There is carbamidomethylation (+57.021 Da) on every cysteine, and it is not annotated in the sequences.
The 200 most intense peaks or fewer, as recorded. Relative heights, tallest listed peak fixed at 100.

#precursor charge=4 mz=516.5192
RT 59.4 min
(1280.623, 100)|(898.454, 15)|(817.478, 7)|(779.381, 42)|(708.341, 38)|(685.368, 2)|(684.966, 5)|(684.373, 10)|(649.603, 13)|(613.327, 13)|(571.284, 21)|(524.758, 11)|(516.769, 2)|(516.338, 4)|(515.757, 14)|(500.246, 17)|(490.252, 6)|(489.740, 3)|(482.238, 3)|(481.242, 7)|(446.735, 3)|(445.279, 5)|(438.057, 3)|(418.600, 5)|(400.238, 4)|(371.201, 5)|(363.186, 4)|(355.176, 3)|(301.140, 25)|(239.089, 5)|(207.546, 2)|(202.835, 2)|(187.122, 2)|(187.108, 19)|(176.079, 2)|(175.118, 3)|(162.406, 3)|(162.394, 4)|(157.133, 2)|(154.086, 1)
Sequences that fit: {"RVDAEHALSSVDVAIHSEK": 0.99}
Modified residues: none | Elemental formula: C87H143N27O31 | Calculated monoisotopic mass: 2062.0443 Da | Bond coverage: 12 of 18 | From protein: Mitochondrial proton/calcium exchanger protein (LOC113112844, A0A6P6QN53) | Position in protein: 518-536 | Observed mass: 2062.048 Da | Termini: one end was not made by the enzyme | Stretches of unproven order: R1-D3, A4-E5, S10-V11, S17-K19
Matched peaks:
mz,ion
1280.623,b(12)+
779.381,b(7)+
708.341,b(6)+
571.284,b(5)+
187.108,int. SV
500.246,y(4)+
898.454,y(8)+
613.327,y(5)+
524.758,b(10)-H2O++
684.373,y(6)+
481.242,b(9)-H2O++
490.252,b(9)++
371.201,b(3)+
363.186,y(3)+
446.735,b(8)++
482.238,y(4)-H2O+

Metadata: The origin of the sample is Carassius carassius. The study asks how protein phosphorylation in the brain and liver of the anoxia-tolerant crucian carp changes during anoxia and reoxygenation. Fish were kept 5 days in normoxia, 5 days in anoxia, or 5 days in anoxia followed by 1 day of reoxygenation, and phosphopeptides were quantified label-free. This deposit holds only brain runs. Sample details: material: brain; extract: phosphopeptides (TiO2 enrichment). The proteins were cleaved with trypsin. Data acquired on Q Exactive.